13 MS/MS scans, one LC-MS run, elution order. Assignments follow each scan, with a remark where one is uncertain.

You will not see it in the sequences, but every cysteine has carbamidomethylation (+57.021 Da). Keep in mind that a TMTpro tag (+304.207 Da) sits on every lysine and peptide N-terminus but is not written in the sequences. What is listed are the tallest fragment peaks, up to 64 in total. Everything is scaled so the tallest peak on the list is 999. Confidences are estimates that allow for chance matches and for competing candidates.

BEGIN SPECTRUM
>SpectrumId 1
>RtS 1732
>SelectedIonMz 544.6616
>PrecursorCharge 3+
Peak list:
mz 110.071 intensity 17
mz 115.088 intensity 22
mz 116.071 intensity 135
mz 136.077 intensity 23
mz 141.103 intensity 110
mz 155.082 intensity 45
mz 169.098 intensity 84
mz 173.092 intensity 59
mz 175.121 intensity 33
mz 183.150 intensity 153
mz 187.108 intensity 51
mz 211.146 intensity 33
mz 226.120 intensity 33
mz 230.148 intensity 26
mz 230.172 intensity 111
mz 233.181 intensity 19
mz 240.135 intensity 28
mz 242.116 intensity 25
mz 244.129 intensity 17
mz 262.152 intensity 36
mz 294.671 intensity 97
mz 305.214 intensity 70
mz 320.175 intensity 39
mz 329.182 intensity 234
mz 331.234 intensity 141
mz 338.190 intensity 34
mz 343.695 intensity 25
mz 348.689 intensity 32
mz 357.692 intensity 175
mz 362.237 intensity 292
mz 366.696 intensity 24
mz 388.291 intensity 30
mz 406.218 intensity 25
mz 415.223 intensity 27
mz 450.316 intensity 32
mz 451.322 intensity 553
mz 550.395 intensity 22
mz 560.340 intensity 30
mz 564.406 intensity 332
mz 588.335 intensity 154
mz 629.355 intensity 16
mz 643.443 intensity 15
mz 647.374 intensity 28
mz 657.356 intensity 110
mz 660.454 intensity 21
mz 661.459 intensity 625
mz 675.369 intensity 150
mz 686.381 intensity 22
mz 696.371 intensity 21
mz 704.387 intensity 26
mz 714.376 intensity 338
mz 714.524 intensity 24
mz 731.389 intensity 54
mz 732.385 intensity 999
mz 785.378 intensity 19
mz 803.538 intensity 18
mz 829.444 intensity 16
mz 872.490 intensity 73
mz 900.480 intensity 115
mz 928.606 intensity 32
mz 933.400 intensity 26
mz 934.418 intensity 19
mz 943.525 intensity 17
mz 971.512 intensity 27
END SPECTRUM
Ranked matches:
* GPESGPAAPLK, near certain
PTMs: only the fixed ones
Peak identities: 732.385 -> b5; 661.459 -> y3; 451.322 -> y1; 714.376 -> b5-H2O; 564.406 -> y2; 362.237 -> b1; 588.335 -> b3; 183.150 -> internal PL-CO; 675.369 -> b4; 331.234 -> y3++; 900.480 -> b7; 141.103 -> internal PA-CO; 657.356 -> b4-H2O; 169.098 -> internal PA; 872.490 -> a7; 305.214 -> intact tag; 155.082 -> internal GP; 226.120 -> internal GPA; 211.146 -> internal PL; 560.340 -> a3; 240.135 -> internal PAA; 647.374 -> a4; 971.512 -> b8; 242.116 -> internal SGP; 803.538 -> y5; 943.525 -> a8; 829.444 -> b6

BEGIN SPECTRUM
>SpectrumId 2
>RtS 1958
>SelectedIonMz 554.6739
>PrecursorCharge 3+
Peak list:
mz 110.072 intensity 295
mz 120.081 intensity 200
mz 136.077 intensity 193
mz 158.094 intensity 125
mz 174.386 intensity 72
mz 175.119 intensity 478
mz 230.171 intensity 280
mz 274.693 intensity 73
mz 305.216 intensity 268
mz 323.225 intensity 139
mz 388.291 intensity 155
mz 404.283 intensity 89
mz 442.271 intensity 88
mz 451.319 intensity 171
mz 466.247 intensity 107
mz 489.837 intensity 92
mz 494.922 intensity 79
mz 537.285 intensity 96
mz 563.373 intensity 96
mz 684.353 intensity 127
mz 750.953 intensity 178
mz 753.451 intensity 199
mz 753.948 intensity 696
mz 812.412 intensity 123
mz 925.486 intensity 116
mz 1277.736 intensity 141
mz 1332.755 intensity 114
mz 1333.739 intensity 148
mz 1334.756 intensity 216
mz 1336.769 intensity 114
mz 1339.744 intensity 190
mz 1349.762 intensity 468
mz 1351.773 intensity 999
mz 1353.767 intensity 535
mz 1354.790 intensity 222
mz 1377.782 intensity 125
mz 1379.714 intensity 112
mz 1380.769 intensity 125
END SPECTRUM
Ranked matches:
* KLQFAAGYR, near certain
PTMs: only the fixed ones
Peak identities: 175.119 -> y1; 305.216 -> intact tag; 120.081 -> immonium F; 136.077 -> immonium Y; 684.353 -> y6; 158.094 -> y1-NH3; 812.412 -> y7; 925.486 -> y8; 466.247 -> y4; 537.285 -> y5; 563.373 -> b4++; 489.837 -> b3++

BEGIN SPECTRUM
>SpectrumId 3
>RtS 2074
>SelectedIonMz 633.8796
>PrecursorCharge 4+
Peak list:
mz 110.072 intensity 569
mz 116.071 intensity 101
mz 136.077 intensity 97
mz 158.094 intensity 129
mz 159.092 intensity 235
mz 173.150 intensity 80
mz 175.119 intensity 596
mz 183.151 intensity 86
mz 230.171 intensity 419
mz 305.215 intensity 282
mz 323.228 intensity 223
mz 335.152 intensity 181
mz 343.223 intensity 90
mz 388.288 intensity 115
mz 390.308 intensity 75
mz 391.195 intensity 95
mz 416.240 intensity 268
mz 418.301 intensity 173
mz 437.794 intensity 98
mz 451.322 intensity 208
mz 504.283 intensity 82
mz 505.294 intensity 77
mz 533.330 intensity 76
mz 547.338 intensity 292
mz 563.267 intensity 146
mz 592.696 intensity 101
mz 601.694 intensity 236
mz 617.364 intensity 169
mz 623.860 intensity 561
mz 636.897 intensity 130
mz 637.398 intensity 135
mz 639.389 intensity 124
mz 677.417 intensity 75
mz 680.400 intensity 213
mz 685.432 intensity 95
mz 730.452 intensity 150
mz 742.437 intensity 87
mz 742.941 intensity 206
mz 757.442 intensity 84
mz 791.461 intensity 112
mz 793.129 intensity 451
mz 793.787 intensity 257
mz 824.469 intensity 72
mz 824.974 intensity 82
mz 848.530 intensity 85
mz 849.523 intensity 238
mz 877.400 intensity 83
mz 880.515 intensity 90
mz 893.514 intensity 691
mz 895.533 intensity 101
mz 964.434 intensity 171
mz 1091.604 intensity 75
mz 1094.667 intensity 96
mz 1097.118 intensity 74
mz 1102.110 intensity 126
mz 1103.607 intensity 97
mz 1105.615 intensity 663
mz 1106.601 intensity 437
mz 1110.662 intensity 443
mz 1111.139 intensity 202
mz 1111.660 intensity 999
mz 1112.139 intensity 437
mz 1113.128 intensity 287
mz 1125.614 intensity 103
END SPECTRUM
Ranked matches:
* KEKEPDYILLSER, near certain
PTMs: only the fixed ones
Peak identities: 893.514 -> y7; 1105.615 -> y9; 175.119 -> y1; 547.338 -> b6+++; 305.215 -> intact tag; 849.523 -> b2-NH3; 601.694 -> b7+++; 617.364 -> y5; 730.452 -> y6; 158.094 -> y1-NH3; 639.389 -> b8+++; 136.077 -> immonium Y; 391.195 -> y3; 504.283 -> y4; 824.974 -> y11-H2O++

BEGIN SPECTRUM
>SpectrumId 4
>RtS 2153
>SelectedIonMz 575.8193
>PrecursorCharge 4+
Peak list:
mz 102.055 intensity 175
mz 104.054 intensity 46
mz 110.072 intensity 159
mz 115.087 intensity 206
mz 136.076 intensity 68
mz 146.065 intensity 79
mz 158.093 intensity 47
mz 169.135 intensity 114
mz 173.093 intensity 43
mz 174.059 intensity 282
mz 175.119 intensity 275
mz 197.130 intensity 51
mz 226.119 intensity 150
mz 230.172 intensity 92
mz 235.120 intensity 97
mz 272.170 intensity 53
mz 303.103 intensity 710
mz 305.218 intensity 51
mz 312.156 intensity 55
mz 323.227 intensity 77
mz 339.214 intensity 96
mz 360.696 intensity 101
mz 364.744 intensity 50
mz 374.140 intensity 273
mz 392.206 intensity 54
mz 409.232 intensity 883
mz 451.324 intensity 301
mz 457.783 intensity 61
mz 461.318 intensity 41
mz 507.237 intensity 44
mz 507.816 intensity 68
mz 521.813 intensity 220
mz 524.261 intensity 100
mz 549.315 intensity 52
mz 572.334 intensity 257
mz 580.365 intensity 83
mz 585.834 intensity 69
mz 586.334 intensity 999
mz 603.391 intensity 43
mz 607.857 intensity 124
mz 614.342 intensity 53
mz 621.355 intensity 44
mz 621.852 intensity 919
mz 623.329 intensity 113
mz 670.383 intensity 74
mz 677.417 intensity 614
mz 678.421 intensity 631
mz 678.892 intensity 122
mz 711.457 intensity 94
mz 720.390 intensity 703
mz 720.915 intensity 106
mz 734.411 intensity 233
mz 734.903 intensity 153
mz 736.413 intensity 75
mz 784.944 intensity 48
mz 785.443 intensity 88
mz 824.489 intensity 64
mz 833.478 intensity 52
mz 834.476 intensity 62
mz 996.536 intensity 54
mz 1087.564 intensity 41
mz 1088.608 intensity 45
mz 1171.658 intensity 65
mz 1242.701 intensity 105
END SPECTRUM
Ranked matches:
* RGPIWQEAPQLPVDPHR, very likely
PTMs: only the fixed ones
Peak identities: 586.334 -> b7++; 621.852 -> b8++; 409.232 -> y3; 720.390 -> y6; 175.119 -> y1; 734.411 -> b10++; 521.813 -> b6++; 102.055 -> immonium E; 110.072 -> immonium H; 226.119 -> internal PQ; 169.135 -> internal PV-CO; 623.329 -> y5; 1242.701 -> b8; 360.696 -> y6++; 524.261 -> y4; 235.120 -> internal PH; 711.457 -> b4-NH3; 670.383 -> b9++; 1171.658 -> b7; 457.783 -> b5++; 312.156 -> internal PVD; 392.206 -> y3-NH3; 833.478 -> y7; 305.218 -> intact tag; 197.130 -> internal PV; 364.744 -> b4++; 158.093 -> y1-NH3; 507.237 -> y4-NH3; 461.318 -> b1

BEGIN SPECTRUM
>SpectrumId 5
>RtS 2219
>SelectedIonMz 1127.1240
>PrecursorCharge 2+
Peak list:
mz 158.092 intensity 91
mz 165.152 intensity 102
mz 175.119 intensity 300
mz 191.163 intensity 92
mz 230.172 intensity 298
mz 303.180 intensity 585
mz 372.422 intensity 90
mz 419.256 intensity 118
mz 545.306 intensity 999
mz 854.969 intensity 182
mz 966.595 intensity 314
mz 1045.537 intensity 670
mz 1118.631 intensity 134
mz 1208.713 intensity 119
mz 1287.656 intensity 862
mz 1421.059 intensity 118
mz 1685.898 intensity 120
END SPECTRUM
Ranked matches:
* NKDLEGQLSDLEQR, very likely
PTMs: only the fixed ones
Peak identities: 545.306 -> y4; 1287.656 -> y11; 1045.537 -> y9; 303.180 -> y2; 966.595 -> b3; 175.119 -> y1; 854.969 -> b10++; 1208.713 -> b5; 419.256 -> b1; 158.092 -> y1-NH3

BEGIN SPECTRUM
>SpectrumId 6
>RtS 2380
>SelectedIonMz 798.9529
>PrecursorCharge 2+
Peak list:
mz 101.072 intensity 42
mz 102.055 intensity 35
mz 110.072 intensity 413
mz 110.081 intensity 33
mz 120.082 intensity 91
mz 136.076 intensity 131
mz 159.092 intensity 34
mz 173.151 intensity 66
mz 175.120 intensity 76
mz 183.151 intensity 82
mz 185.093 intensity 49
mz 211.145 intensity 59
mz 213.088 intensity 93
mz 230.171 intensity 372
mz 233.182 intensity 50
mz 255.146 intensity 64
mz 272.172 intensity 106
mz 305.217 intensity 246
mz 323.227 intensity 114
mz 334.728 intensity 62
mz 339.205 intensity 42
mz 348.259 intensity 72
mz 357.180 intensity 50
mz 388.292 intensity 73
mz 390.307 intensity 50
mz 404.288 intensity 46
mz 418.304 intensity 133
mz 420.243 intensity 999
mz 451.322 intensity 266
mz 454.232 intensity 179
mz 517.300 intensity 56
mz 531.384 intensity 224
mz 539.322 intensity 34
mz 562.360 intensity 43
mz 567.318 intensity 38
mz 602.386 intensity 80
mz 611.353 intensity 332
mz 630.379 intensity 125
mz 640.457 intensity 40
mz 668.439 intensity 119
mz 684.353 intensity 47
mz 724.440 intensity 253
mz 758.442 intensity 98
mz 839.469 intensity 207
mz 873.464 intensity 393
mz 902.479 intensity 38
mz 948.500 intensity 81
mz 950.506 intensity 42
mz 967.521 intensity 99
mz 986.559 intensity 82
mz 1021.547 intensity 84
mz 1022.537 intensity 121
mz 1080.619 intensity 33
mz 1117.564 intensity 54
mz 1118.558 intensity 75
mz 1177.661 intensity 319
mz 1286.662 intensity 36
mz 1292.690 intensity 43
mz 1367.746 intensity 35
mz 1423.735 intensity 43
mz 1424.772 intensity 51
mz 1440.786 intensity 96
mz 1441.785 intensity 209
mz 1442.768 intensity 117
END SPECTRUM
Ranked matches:
* DPLQDICK, near certain
PTMs: only the fixed ones
Peak identities: 420.243 -> b1; 873.464 -> b5; 611.353 -> y2; 1177.661 -> y7; 451.322 -> y1; 724.440 -> y3; 305.217 -> intact tag; 839.469 -> y4; 454.232 -> internal PLQD; 630.379 -> b3; 967.521 -> y5; 758.442 -> b4; 183.151 -> internal PL-CO; 986.559 -> b6; 602.386 -> a3; 211.145 -> internal PL; 517.300 -> b2; 357.180 -> internal LQD; 950.506 -> y5-NH3; 101.072 -> immonium Q; 339.205 -> internal PLQ; 567.318 -> internal PLQDI; 1080.619 -> y6

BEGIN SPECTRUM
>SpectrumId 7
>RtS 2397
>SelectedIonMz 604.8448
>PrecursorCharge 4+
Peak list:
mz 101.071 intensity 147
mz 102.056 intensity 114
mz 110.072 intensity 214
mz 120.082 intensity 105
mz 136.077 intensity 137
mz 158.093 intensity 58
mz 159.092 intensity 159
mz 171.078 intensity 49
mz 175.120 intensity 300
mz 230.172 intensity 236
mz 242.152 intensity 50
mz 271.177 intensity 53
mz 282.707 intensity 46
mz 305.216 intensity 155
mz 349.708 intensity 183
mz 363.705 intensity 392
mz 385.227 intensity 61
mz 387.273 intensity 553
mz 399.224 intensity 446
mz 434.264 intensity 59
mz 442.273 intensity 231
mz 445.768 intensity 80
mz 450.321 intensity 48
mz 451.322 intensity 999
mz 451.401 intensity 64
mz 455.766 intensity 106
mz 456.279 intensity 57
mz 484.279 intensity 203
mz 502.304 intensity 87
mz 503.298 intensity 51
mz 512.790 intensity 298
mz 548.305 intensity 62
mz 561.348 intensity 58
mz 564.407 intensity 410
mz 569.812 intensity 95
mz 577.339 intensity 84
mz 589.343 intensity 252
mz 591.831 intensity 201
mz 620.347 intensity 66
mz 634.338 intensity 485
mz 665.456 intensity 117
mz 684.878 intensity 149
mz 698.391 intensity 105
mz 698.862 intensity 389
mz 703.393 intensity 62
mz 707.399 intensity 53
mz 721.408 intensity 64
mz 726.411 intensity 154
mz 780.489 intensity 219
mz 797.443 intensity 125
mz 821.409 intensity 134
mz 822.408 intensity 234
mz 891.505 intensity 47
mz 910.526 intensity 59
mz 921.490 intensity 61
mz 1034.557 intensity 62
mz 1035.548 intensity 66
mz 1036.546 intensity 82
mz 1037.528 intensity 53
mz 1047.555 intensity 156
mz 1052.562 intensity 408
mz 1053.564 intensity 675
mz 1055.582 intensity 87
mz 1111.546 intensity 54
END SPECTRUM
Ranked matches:
* HFHALGGWGELQNTIK, near certain
PTMs: only the fixed ones
Peak identities: 451.322 -> y1; 634.338 -> b9++; 399.224 -> b4++; 564.407 -> y2; 363.705 -> b3++; 698.862 -> b10++; 512.790 -> b7++; 589.343 -> b2; 442.273 -> b1; 110.072 -> immonium H; 484.279 -> b6++; 159.092 -> immonium W; 305.216 -> intact tag; 726.411 -> b3; 101.071 -> immonium Q; 797.443 -> b4; 665.456 -> y3; 102.056 -> immonium E; 455.766 -> b5++; 120.082 -> immonium F; 445.768 -> y5-NH3++; 910.526 -> b5; 561.348 -> a2; 242.152 -> internal LQ; 282.707 -> y2++

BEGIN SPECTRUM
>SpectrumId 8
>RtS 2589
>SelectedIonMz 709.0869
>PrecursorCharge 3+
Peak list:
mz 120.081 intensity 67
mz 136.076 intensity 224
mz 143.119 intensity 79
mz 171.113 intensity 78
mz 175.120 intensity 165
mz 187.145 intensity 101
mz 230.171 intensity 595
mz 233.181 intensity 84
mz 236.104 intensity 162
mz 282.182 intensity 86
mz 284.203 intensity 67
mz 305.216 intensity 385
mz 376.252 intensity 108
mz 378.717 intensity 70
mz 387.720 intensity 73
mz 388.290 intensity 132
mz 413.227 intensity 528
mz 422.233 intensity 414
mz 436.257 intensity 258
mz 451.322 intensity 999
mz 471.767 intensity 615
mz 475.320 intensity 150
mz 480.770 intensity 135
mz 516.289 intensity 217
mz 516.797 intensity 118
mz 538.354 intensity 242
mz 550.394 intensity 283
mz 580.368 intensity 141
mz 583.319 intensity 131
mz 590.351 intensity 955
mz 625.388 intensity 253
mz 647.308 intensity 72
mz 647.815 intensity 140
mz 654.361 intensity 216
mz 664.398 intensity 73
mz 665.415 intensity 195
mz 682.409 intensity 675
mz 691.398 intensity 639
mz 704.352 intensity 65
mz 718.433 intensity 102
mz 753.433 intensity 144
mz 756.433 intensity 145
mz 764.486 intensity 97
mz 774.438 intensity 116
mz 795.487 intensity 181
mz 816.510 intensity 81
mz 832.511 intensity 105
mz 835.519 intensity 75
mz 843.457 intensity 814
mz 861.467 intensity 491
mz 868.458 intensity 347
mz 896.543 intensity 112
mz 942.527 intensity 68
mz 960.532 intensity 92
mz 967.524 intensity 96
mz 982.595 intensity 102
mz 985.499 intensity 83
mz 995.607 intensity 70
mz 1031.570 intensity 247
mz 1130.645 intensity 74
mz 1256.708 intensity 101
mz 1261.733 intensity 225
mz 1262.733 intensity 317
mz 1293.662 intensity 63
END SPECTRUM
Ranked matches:
* AVDPSSVAVVTLGSSK, near certain
PTMs: only the fixed ones
Peak identities: 451.322 -> y1; 590.351 -> b3; 843.457 -> b6-H2O; 682.409 -> y4; 861.467 -> b6; 305.216 -> intact tag; 625.388 -> y3; 1031.570 -> b8; 538.354 -> y2; 795.487 -> y5; 475.320 -> b2; 756.433 -> b5-H2O; 774.438 -> b5; 896.543 -> y6; 376.252 -> b1; 960.532 -> b7; 143.119 -> internal VA-CO; 171.113 -> internal VA; 1130.645 -> b9; 664.398 -> y4-H2O; 995.607 -> y7; 942.527 -> b7-H2O

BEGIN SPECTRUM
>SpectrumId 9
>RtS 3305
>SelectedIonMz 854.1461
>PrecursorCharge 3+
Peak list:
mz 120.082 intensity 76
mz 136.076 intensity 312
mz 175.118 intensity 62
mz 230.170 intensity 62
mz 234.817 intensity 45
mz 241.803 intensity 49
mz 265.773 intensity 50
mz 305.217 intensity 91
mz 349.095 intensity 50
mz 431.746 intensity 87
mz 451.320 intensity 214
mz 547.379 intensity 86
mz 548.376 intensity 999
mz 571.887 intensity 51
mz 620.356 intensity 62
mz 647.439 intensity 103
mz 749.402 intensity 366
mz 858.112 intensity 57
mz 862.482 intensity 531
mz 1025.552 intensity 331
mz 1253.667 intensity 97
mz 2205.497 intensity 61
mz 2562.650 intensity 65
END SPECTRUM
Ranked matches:
* DVTELYLDGNQFTLVPK, near certain
PTMs: only the fixed ones
Peak identities: 548.376 -> y2; 862.482 -> b5; 749.402 -> b4; 1025.552 -> b6; 136.076 -> immonium Y; 451.320 -> y1; 647.439 -> y3; 1253.667 -> b8; 305.217 -> intact tag; 120.082 -> immonium F; 620.356 -> b3

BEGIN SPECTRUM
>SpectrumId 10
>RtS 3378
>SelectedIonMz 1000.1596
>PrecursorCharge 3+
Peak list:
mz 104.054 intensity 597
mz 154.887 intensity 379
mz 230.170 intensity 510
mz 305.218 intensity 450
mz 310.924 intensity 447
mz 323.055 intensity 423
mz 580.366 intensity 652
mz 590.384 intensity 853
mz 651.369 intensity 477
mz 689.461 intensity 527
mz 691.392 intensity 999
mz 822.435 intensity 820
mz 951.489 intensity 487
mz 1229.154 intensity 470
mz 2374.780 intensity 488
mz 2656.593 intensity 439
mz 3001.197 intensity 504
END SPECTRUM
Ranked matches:
* LDSAMETSMMSVQENMLSEEK, toss-up
Peak identities: 691.392 -> b4; 822.435 -> b5; 580.366 -> y2; 104.054 -> immonium M; 951.489 -> b6

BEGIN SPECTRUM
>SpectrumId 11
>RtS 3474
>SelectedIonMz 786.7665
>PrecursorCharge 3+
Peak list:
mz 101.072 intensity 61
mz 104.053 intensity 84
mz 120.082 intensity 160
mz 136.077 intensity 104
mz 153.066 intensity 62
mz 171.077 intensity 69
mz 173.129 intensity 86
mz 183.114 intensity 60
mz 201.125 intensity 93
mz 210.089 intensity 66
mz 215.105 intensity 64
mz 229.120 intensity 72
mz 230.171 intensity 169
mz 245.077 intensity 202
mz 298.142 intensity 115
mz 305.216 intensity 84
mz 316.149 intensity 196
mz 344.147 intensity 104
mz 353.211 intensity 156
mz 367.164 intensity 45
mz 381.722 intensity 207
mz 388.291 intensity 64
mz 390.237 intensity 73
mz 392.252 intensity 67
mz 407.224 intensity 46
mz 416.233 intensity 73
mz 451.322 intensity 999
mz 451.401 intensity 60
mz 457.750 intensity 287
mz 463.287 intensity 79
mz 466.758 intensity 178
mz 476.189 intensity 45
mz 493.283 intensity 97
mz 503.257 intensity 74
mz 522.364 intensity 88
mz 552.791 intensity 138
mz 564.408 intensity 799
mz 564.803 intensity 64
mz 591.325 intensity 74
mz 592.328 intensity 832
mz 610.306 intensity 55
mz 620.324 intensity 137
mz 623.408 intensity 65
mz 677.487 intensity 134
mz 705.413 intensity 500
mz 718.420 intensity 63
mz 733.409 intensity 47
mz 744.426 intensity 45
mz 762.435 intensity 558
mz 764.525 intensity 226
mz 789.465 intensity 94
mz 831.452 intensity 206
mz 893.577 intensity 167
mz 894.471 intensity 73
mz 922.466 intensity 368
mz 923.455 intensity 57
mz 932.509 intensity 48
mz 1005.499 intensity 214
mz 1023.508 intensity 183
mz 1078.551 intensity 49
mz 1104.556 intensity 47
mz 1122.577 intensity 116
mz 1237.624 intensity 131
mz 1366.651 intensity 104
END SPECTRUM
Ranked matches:
* SAELGCTVDEVESLIK, near certain
PTMs: only the fixed ones
Peak identities: 451.322 -> y1; 592.328 -> b3; 564.408 -> y2; 762.435 -> b5; 705.413 -> b4; 922.466 -> b6; 764.525 -> y4; 1005.499 -> b7-H2O; 245.077 -> internal DE; 316.149 -> internal TVD; 1023.508 -> b7; 893.577 -> y5; 677.487 -> y3; 1237.624 -> b9; 1122.577 -> b8; 298.142 -> internal TVD-H2O; 1366.651 -> b10; 344.147 -> internal VDE; 201.125 -> internal TV; 173.129 -> internal TV-CO; 305.216 -> intact tag; 463.287 -> b2; 894.471 -> a6; 229.120 -> internal EV; 392.252 -> b1; 215.105 -> internal VD; 183.114 -> internal TV-H2O; 1104.556 -> b8-H2O; 744.426 -> b5-H2O

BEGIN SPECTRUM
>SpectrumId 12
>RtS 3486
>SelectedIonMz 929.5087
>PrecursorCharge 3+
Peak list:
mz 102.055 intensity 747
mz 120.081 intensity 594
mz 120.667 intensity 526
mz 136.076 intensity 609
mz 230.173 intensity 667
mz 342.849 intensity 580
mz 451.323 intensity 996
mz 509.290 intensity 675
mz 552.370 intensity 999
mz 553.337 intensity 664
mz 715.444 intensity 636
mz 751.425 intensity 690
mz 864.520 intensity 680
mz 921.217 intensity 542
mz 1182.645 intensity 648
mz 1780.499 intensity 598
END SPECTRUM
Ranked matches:
* FTPTLTSEYVELTDGLYTK, very likely
PTMs: only the fixed ones
Peak identities: 552.370 -> y2; 451.323 -> y1; 102.055 -> immonium E; 751.425 -> b4; 864.520 -> b5; 553.337 -> b2; 715.444 -> y3; 136.076 -> immonium Y; 120.081 -> immonium F

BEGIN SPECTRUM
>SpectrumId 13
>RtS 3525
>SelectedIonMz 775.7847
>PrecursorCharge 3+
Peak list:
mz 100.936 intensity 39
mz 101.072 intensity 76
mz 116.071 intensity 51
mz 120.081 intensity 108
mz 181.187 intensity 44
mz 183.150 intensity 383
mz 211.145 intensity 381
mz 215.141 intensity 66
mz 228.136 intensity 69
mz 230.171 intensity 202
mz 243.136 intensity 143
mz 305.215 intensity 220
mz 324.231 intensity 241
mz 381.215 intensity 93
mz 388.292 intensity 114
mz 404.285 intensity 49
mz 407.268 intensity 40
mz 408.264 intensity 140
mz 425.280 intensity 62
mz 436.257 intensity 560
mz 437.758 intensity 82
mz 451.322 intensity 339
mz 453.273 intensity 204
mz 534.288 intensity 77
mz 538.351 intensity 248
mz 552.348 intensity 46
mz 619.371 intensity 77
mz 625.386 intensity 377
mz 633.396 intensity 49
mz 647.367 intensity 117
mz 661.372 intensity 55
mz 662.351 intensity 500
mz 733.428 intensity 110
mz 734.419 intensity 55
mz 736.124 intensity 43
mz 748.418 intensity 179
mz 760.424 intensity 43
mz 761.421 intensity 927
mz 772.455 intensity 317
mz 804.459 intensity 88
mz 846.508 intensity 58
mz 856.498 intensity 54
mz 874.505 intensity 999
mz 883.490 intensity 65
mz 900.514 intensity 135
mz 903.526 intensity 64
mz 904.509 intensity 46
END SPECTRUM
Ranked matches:
* MPEVIPILEVQFSSK, near certain
PTMs: only the fixed ones
Peak identities: 874.505 -> b5; 761.421 -> b4; 436.257 -> b1; 662.351 -> b3; 183.150 -> internal IP-CO; 211.145 -> internal IP; 625.386 -> y3; 451.322 -> y1; 772.455 -> y4; 538.351 -> y2; 324.231 -> internal IPI; 305.215 -> intact tag; 453.273 -> internal PILE; 243.136 -> internal LE; 408.264 -> a1; 900.514 -> y5; 733.428 -> a4; 120.081 -> immonium F; 101.072 -> immonium Q; 228.136 -> internal VQ; 215.141 -> internal LE-CO; 883.490 -> y5-NH3; 846.508 -> a5; 856.498 -> b5-H2O

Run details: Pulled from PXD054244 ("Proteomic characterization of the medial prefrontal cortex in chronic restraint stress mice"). The biological material was derived from Mus musculus. Experimental condition: material: medial prefrontal cortex. The sample was digested using trypsin. Measured on Orbitrap Fusion Lumos.